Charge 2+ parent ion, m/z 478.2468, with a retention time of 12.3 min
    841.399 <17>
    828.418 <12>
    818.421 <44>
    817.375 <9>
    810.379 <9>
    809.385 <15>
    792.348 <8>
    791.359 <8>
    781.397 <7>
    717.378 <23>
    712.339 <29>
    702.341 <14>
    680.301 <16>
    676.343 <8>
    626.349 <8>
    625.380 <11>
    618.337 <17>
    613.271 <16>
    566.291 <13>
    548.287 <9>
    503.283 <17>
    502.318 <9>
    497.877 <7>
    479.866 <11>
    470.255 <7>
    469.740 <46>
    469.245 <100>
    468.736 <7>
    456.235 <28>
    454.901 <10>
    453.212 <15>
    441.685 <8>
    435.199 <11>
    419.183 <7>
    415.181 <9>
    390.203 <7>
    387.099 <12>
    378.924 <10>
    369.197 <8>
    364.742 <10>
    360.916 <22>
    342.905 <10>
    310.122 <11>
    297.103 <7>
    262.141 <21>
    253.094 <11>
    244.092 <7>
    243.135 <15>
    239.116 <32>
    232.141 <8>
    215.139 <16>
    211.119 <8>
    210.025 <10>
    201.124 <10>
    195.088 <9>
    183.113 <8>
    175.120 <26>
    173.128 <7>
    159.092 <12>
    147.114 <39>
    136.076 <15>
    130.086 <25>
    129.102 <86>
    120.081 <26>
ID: HTVDIQDK
Chance of being right: 0.99
Modifications: none | Chemical formula: C40H66N12O15 | Monoisotopic mass: 954.4771 Da | Mass error: +2.1 ppm | Cleavages seen: 6 of 7 | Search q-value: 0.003 | Precursor neutral mass: 954.479 Da | Residues the ladder does not order: V3-D4
Fragment matches:
469.245: precursor-H2O^2
129.102: y1-H2O
469.740: precursor-NH3^2
818.421: y7
147.114: y1
239.116: b2
130.086: y1-NH3
717.378: y6
262.141: y2
503.283: y4
453.212: b4
243.135: y4-H2O^2
809.385: b7
566.291: b5
435.199: b4-H2O
201.124: internal TV
548.287: b5-H2O
792.348: b7-NH3
676.343: b6-H2O
791.359: b7-H2O
211.119: a2
183.113: internal TV-H2O
244.092: internal QD
173.128: internal TV-CO
390.203: y3

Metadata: Peptides were produced with trypsin as the protease. Instrument: LTQ Orbitrap Elite; fragmentation: HCD.